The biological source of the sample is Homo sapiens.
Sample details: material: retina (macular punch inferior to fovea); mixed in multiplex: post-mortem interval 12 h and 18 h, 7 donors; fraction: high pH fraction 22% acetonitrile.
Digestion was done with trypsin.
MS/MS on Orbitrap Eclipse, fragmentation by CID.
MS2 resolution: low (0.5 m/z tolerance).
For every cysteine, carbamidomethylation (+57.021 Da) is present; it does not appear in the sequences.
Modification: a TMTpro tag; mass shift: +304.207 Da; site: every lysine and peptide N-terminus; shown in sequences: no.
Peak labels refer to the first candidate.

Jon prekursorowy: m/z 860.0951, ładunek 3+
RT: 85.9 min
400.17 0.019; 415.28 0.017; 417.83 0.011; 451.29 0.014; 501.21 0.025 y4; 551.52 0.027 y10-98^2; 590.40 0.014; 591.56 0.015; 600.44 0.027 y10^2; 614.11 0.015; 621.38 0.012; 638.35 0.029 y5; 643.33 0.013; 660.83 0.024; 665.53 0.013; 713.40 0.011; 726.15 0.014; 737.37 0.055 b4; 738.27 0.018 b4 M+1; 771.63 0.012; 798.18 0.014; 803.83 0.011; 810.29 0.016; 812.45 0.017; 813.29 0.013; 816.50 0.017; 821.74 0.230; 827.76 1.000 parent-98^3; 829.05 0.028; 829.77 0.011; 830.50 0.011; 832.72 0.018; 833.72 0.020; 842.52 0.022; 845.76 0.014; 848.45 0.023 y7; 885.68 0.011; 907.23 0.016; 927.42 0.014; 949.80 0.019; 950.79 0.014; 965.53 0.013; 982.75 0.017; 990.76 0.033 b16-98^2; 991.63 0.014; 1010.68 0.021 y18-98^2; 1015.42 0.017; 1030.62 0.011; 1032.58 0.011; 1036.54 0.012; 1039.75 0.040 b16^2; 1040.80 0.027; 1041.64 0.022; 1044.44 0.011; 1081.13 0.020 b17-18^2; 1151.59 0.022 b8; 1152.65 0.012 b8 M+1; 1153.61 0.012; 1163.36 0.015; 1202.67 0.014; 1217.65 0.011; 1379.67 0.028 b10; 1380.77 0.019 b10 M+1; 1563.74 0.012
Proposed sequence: GVEFPMADLDALS[+79.9663]PIHTPQR [confident]
Chemical formula: C105[13C]7H178N27[15N]2O36PS
Calculated monoisotopic mass: 2577.2623 Da
Precursor error: +0.4 ppm
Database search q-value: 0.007
From protein: TOM1-like protein 2 (TOM1L2, Q6ZVM7)
Precursor neutral mass: 2577.263 Da
Residues the ladder does not order: G1-F4, P5-D8, L9-D10, A11-S13, P14-I15, T17-R20